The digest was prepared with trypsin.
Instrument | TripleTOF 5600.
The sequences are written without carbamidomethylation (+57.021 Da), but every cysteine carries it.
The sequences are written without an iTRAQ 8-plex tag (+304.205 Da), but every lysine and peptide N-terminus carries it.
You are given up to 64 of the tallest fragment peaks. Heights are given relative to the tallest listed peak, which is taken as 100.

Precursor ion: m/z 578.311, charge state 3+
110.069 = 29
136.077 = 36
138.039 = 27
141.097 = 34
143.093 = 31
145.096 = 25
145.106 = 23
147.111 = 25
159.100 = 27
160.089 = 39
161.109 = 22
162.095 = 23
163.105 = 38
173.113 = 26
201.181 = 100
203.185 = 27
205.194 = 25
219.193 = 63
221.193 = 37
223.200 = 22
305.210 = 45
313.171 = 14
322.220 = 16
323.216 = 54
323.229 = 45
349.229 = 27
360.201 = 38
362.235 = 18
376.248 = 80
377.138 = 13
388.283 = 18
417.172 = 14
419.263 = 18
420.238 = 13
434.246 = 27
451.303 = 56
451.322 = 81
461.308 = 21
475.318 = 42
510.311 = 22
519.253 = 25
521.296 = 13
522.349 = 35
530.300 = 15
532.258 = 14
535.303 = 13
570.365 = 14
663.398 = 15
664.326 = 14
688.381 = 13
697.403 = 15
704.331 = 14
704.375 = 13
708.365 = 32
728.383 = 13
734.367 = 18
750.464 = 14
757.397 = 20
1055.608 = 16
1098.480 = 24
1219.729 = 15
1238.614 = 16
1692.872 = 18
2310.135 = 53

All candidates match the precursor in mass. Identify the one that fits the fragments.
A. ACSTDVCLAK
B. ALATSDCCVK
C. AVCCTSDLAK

Option C.

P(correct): 99%
Peak assignments: whole tag at 305.210 | b1+ at 376.248 | y1+ at 451.322 | b2+ at 475.318 | y2+ at 522.349 | y4+ at 750.464 | b7+ at 1098.480